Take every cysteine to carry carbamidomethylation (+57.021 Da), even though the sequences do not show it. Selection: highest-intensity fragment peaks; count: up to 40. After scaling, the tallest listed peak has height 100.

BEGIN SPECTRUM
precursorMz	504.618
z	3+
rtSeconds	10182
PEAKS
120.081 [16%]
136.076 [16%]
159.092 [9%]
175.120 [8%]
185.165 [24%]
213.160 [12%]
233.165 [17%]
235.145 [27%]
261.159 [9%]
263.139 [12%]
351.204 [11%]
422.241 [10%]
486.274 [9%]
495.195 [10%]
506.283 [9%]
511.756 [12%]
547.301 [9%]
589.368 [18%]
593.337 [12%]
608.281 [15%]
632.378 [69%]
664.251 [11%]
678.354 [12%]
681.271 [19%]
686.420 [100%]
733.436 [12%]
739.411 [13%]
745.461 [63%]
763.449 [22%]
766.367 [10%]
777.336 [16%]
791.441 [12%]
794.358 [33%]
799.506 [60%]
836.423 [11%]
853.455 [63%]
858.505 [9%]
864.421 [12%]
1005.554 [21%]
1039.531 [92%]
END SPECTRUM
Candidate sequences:
#1 VLFLWNNEHIVK, probability 90%
Modified residues: none
Molecular formula: C73H110N18O17
Explained intensity: 28%
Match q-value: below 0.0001
Precursor neutral mass: 1510.832 Da
Annotation: 120.081 (Imm-F); 159.092 (Imm-W); 185.165 (a2); 213.160 (b2); 495.195 (internal NNEH); 511.756 (y8-NH3++); 739.411 (y6); 836.423 (y7-NH3); 853.455 (y7); 1039.531 (y8)

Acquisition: Species listed for the study: Homo sapiens and Toxoplasma gondii RH. Experimental condition: strain: RH AP2XII-1 mAID / AP2XI-2 mAID; material: infected human foreskin fibroblast cells; genotype: AP2XII-1 and AP2XI-2 conditional double knockdown (auxin-inducible degron); treatment: indole-3-acetic acid (AP2 depletion); time: 48 h; medium: DMEM with 10% fetal bovine serum. Digestion of the proteins employed trypsin. Instrument | Q Exactive HF.